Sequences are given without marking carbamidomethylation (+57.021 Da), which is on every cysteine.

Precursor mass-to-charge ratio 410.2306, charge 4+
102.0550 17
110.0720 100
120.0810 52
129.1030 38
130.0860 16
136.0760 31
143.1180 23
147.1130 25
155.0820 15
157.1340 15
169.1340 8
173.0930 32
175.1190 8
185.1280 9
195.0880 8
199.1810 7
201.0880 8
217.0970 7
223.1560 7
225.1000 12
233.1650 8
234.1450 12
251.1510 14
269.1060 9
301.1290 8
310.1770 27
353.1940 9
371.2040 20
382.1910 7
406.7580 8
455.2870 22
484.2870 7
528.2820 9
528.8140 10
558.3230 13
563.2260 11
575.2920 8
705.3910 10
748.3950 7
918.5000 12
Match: IAEGVLHGLTYLHSK
Est. probability: 0.99
Mods: none | Formula: C75H120N20O21 | Backbone bonds with an ion: 8 of 14 | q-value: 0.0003 | Protein match: MAP kinase kinase (mek-1, Q7RYZ6) | Protein positions: 328-342 | Order not fixed by the main ion series: I1-A2, E3-L6, G8-L9, T10-Y11
Marked peaks: imm. E 102.0550, imm. H 110.0720, y(1)-H2O 129.1030, y(1)-NH3 130.0860, imm. Y 136.0760, y(1) 147.1130, a(2) 157.1340, AE-CO internal 173.0930, b(2) 185.1280, HG internal 195.0880, AE internal 201.0880, LH-CO internal 223.1560, HS internal 225.1000, y(2) 234.1450, LH internal 251.1510, y(3)-H2O 353.1940, y(3) 371.2040, y(4) 484.2870, y(9)²⁺ 528.2820, y(6) 748.3950, y(8) 918.5000

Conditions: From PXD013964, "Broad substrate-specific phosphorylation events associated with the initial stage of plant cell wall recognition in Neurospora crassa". Sample origin: Neurospora crassa. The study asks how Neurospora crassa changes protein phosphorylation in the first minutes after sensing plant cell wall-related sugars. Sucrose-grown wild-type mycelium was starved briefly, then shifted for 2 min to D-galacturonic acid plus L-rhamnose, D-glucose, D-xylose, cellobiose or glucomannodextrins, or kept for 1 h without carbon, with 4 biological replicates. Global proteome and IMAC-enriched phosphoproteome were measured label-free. Sample details: strain: FGSC 2489; genotype: wild type; medium: Vogel's salts, pre-grown on 2% sucrose; treatment: D-galacturonic acid + L-rhamnose; dose: 1 mM each; time: 2 minute. Protease used: trypsin. Run on Q Exactive.